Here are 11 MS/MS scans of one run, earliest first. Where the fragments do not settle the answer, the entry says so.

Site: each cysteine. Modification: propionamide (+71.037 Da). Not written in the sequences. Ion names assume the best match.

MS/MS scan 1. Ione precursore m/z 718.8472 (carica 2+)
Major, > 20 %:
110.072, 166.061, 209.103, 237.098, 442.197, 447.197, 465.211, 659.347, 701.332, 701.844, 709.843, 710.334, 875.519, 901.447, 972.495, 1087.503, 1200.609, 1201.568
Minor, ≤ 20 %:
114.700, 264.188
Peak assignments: 237.10 b2+ | 166.06 b1+ | 1087.50 y11+ | 709.84 p-H2O++ | 710.33 p-NH3++ | 465.21 b4+ | 659.35 y7+ | 110.07 imm(H) | 972.50 y10+ | 1200.61 y12+ | 901.45 y9+ | 209.10 a2+ | 447.20 b4-H2O+
Shortlist:
* (fo)-HALDANQGTATGPR, probability 40%

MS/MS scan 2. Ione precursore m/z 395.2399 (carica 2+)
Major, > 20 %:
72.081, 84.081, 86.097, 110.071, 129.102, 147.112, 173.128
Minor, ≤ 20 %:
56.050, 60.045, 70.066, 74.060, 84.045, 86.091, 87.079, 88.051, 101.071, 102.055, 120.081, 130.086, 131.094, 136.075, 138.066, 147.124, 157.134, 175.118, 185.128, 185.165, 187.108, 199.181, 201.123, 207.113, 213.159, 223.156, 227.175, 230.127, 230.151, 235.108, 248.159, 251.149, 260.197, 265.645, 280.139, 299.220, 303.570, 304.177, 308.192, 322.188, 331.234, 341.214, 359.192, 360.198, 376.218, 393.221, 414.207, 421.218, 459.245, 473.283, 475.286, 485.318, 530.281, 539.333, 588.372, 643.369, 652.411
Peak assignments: 86.10 imm(L/I) | 110.07 imm(H) | 147.11 y1+ | 129.10 y1-H2O+ | 84.08 imm(K-NH3) | 130.09 y1-NH3+ | 223.16 a2+ | 230.13 b4++ | 265.65 b5++ | 251.15 b2+ | 530.28 b5+ | 539.33 y5+ | 260.20 y2+ | 459.25 b4+ | 652.41 y6+ | 322.19 b3+ | 280.14 int. AHA | 185.13 int. LA | 331.23 y3+ | 157.13 int. LA-CO | 393.22 int. LAHA | 643.37 b6+ | 304.18 b3-H2O+
Shortlist:
* HLAHALK, probability 98%

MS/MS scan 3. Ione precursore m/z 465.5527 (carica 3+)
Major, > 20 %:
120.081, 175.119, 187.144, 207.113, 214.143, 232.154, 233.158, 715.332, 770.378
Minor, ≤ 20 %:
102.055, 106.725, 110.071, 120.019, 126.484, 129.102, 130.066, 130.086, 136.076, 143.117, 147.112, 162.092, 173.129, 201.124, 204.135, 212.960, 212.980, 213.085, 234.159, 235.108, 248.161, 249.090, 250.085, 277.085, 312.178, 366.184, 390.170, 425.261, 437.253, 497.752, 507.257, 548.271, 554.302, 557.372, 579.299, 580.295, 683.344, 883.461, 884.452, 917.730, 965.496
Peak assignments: 207.11 a2+ | 770.38 y6+ | 120.08 imm(F) | 175.12 y1+ | 277.09 int. M(ox)E | 554.30 y4+ | 312.18 y2+ | 425.26 y3+ | 683.34 y5+ | 110.07 imm(H) | 390.17 int. M(ox)EI | 235.11 b2+ | 883.46 y7+ | 102.06 imm(E) | 173.13 int. IS-CO | 249.09 int. M(ox)E-CO | 497.75 y8-H2O++ | 201.12 int. IS
Shortlist:
* SFM(ox)EISEELHR picked at isotope +1, probability 99%

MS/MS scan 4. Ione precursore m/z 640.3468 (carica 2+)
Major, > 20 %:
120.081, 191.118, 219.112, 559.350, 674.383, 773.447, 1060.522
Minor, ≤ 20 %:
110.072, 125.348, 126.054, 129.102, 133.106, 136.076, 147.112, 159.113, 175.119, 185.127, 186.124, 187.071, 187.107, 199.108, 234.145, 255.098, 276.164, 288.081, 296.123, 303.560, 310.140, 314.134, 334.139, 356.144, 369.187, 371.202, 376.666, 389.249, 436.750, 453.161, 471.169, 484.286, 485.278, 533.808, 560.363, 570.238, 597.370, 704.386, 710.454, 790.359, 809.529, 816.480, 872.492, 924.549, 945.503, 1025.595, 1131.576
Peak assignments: 710.45 y6+ | 453.16 b4-H2O+ | 597.37 y5+ | 371.20 y3+ | 471.17 b4+ | 924.55 y8+ | 110.07 imm(H) | 147.11 y1+ | 570.24 b5+ | 484.29 y4+ | 296.12 int. PTD-H2O | 129.10 y1-H2O+ | 809.53 y7+ | 1025.60 y9+ | 314.13 int. PTD | 234.15 y2+ | 356.14 b3+ | 255.10 b2+
Shortlist:
* (fo)-EPTDVIIIHSK, probability 85%

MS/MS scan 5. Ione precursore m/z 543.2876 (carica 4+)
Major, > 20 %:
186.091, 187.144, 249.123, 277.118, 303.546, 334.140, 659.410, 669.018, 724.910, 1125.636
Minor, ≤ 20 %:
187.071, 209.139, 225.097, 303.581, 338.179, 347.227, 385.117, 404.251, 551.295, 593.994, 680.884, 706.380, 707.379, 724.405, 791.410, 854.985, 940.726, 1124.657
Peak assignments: 249.12 a2+ | 277.12 b2+ | 724.91 y13++ iso1 | 659.41 y6+ | 334.14 int. N(deam)AF | 680.88 y12++ | 724.41 y13++ | 1124.66 y10+ | 347.23 y3+
Shortlist:
* FEN(deam)AFLSHVISQHQALLSK, probability 70%
* FENAFLSHVISQ(deam)HQALLSK, probability 5%
* FENAFLSHVISQHQALLSK picked at isotope +1, probability 5%

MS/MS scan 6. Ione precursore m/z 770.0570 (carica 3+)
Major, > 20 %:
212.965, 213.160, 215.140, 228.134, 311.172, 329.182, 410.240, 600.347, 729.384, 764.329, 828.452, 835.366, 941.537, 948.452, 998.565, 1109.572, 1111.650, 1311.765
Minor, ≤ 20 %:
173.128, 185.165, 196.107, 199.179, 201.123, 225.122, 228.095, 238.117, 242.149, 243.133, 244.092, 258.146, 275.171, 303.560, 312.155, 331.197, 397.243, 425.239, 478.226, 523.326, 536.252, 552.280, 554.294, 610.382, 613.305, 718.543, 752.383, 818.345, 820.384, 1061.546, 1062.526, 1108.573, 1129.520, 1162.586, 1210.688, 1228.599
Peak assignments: 948.45 y8+ | 835.37 y7+ | 764.33 y6+ | 311.17 int. GVGP | 215.14 a2+ | 1061.55 y9+ | 312.16 b3-H2O+ | 425.24 b4-H2O+ | 1228.60 b13-H2O+ | 1162.59 y10+ | 818.35 y7-NH3+ | 225.12 b2-H2O+ | 243.13 b2+ | 275.17 y2+ | 536.25 y4+ | 258.15 y2-NH3+
Shortlist:
* ELSIAYGGVGPTTILANNSCQK picked at isotope +1, probability 90%

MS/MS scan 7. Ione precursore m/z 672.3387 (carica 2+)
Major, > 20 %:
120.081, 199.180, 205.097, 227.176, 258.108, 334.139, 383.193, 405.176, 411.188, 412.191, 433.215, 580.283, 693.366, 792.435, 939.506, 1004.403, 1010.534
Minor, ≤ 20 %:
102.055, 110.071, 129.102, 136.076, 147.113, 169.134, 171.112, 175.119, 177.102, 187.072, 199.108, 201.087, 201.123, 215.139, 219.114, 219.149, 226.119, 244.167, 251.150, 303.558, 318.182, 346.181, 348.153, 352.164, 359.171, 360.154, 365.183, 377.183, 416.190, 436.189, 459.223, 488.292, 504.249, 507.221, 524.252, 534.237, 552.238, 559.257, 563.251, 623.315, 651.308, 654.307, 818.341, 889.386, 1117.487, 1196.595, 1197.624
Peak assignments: 693.37 y6+ | 792.44 y7+ | 120.08 imm(F) | 580.28 y5+ | 939.51 y8+ | 205.10 b2+ | 334.14 b3+ | 258.11 int. GEA | 1010.53 y9+ | 405.18 b4+ | 433.22 y4+ | 102.06 imm(E) | 201.09 int. EA | 175.12 y1+ | 219.11 int. AF | 177.10 a2+ | 1196.60 y11+ | 377.18 a4+ | 187.07 int. GE | 318.18 int. AFV | 651.31 b6+ | 348.15 int. EAF | 623.32 a6+ | 534.24 b5-H2O+ | 346.18 y3+ | 563.25 y5-NH3+ | 416.19 y4-NH3+
Shortlist:
* FGEAFVIFSNGR, probability 99%

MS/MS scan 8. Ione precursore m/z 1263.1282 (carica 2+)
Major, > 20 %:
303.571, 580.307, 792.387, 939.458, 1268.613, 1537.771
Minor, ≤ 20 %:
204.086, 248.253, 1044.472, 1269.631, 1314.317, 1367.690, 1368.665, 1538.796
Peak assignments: 792.39 y7+ | 939.46 y8+ | 580.31 y5+ | 1537.77 y14+ | 1268.61 y11+ | 1367.69 y12+ | 1044.47 b10+
Shortlist:
* LTAQEACAQGLVTEVFPDGTFQK picked at isotope +1, probability 90%

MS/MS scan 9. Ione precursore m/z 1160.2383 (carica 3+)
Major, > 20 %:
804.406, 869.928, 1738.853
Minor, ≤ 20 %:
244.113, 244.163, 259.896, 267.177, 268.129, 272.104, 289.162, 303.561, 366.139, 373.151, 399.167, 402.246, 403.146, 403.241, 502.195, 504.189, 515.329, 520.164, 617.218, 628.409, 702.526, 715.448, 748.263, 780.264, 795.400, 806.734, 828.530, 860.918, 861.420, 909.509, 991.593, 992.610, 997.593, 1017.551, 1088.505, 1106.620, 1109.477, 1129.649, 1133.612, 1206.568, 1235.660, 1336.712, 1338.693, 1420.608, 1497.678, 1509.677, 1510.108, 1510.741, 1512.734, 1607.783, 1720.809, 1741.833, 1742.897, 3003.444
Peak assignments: no assignments
Shortlist: unassigned

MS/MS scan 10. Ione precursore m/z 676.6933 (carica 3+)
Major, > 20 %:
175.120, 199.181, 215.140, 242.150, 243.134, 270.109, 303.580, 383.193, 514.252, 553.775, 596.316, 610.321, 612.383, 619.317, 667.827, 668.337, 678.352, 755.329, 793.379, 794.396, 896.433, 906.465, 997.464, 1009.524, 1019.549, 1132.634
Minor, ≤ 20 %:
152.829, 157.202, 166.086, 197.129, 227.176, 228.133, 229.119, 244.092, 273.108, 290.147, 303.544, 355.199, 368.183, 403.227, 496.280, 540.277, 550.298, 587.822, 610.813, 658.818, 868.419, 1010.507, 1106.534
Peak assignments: 906.47 y7+ | 793.38 y6+ | 678.35 y5+ | 175.12 y1+ | 1019.55 y8+ | 896.43 b8+ | 243.13 int. EI | 1009.52 b9+ | 270.11 int. PGD | 383.19 int. PGDI | 199.18 int. II-CO | 668.34 b6+ | 242.15 int. IQ | 215.14 int. EI-CO | 514.25 b4+ | 1132.63 y9+ | 273.11 b2+ | 368.18 b3-H2O+ | 244.09 int. DQ | 229.12 int. DI | 496.28 int. PGDII | 290.15 y2+ | 227.18 int. II | 550.30 y4+ | 403.23 y3+
Shortlist:
* E(me)EIQPGDIIIIDQFIDR, probability 45%
* EE(me)IQPGDIIIIDQFIDR, probability 45%

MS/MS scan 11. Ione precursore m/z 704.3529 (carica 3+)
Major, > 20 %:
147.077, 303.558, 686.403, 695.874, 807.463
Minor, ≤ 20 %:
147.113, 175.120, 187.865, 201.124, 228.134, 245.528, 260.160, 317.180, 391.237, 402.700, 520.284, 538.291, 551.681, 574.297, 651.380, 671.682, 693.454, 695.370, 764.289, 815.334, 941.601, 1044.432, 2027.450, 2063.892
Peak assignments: 147.08 y1+ | 1044.43 b8+ | 815.33 b6+ | 260.16 y2+ | 317.18 y3+
Shortlist:
* YEEFM(ox)VQTPPITELVGLQ picked at isotope +1, probability 90%

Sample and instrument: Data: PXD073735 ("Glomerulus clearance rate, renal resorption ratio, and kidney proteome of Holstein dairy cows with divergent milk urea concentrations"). The biological source of the sample is Bos taurus. Proteolysis: trypsin. The experiment used Q Exactive HF as its mass spectrometer.